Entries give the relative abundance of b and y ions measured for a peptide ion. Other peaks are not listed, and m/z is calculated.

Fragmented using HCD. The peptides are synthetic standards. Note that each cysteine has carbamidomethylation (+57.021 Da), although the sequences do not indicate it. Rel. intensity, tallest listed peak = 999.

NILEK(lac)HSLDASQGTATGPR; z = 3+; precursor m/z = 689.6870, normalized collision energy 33
175.119 131 y1
228.134 420 b2
272.172 48 y2
329.193 152 y3
341.218 113 b3
430.241 221 y4
470.261 19 b4
501.278 284 y5
561.793 68 b9++
597.312 23 b10++
602.326 217 y6
659.347 999 y7
699.342 132 y14++
733.368 20 b13++
787.406 381 y8
799.400 117 y15++
807.436 49 b6
863.921 108 y16++
874.438 361 y9
894.468 67 b7
920.463 334 y17++
945.475 221 y10
1007.552 41 b8
1060.502 248 y11
1122.579 154 b9
1173.586 142 y12
1193.616 73 b10
1260.618 327 y13
1280.648 28 b11
1397.677 96 y14

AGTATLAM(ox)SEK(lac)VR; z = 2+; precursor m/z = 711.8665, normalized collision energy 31
129.066 61 b2
175.119 699 y1
230.114 370 b3
274.187 157 y2
301.151 233 b4
402.198 317 b5
454.729 111 y7++
474.303 252 y3
511.271 189 y8++
515.282 66 b6
561.795 72 y9++
586.320 55 b7
597.313 36 y10++
603.346 63 y4
676.348 39 y12++
690.378 274 y5
837.413 460 y6
908.451 999 y7
1021.535 452 y8
1122.582 348 y9
1149.546 27 b11
1193.620 65 y10

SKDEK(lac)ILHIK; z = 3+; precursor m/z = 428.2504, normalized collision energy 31
147.113 612 y1
166.084 16 b3++
199.132 138 y3++
216.134 355 b2
255.674 134 y4++
260.197 468 y2
312.216 49 y5++
330.664 206 b5++
331.161 258 b3
387.206 24 b6++
397.256 630 y3
412.274 171 y6++
443.748 22 b7++
460.204 182 b4
476.795 55 y7++
510.340 999 y4
512.277 74 b8++
534.308 498 y8++
568.819 2 b9++
598.356 109 y9++
623.424 614 y5
660.320 544 b5
773.404 210 b6
823.540 134 y6
886.488 122 b7
1023.547 38 b8
1067.609 17 y8

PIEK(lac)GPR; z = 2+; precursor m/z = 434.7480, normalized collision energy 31
175.119 220 y1
211.144 255 b2
272.172 76 y2
329.193 145 y3
329.680 2 y5++
340.187 95 b3
386.222 33 y6++
529.309 262 y4
540.303 37 b4
597.324 4 b5
658.352 999 y5
771.436 504 y6

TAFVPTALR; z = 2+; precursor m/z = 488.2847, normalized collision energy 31
173.092 432 b2
175.119 197 y1
279.174 216 y5++
288.203 33 y2
320.160 379 b3
328.708 2 y6++
359.240 65 y3
419.229 52 b4
557.341 999 y5
656.409 212 y6
688.366 3 b7
801.451 1 b8
803.477 302 y7
874.515 21 y8

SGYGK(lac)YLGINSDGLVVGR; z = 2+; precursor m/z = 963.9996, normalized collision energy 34
175.119 131 y1
232.140 171 y2
308.124 96 b3
331.209 123 y3
365.146 60 b4
430.277 115 y4
543.361 23 y5
565.262 109 b5
600.383 491 y6
715.410 60 y7
728.325 51 b6
802.442 128 y8
841.409 19 b7
916.485 446 y9
920.484 20 y17++
1029.569 157 y10
1086.590 999 y11
1199.674 548 y12
1362.738 519 y13
1562.854 35 y14
1596.790 19 b15
1619.875 60 y15

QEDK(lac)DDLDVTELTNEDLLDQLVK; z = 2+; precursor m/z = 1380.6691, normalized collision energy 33
147.113 194 y1
246.181 319 y2
258.108 167 b2
359.265 226 y3
373.135 634 b3
487.324 598 y4
573.251 267 b4
602.351 753 y5
688.278 214 b5
715.435 449 y6
803.305 228 b6
828.519 526 y7
916.389 156 b7
943.546 407 y8
1031.416 231 b8
1072.589 296 y9
1130.485 160 b9
1186.631 466 y10
1287.679 875 y11
1400.763 522 y12
1473.659 46 b12
1529.806 436 y13
1630.853 999 y14
1729.922 215 y15
1844.949 289 y16
1958.033 89 y17

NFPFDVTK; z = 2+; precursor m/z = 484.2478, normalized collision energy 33
147.113 334 y1
248.160 225 y2
262.119 105 b2
347.229 166 y3
353.692 306 y6++
462.256 222 y4
609.324 412 y5
706.377 999 y6

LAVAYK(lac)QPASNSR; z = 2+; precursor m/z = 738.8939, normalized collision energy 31
175.119 270 y1
185.128 447 b2
262.151 92 y2
284.197 459 b3
355.234 237 b4
376.194 67 y3
463.226 107 y4
480.249 70 y8++
518.297 70 b5
534.263 148 y5
631.316 999 y6
682.352 54 y12++
718.413 51 b6
759.374 583 y7
846.472 5 b7
943.525 67 b8
959.490 630 y8
1122.554 494 y9
1193.591 346 y10
1292.659 51 y11
1363.696 7 y12

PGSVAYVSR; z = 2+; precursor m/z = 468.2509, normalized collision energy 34
155.081 290 b2
175.119 122 y1
242.114 290 b3
262.151 53 y2
341.182 36 b4
361.219 87 y3
412.219 23 b5
524.283 273 y4
575.282 9 b6
595.320 674 y5
694.388 186 y6
781.420 394 y7
838.442 999 y8

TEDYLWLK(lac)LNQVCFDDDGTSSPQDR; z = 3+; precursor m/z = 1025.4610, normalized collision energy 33
175.119 684 y1
231.098 60 b2
290.146 607 y2
346.124 70 b3
509.188 77 b4
617.821 377 b9++
674.843 49 b10++
1192.471 572 y11
1234.635 999 b9
1348.678 140 b10

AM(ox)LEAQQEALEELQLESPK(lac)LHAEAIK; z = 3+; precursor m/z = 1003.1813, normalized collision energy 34
147.113 436 y1
219.080 999 b2
332.164 341 b3
461.206 202 b4
532.244 227 b5
539.816 361 y9++
668.373 272 y6
781.457 201 y7
889.488 215 y15++
1078.625 543 y9
1165.658 499 y10
1294.700 436 y11
1407.784 509 y12
1535.843 199 y13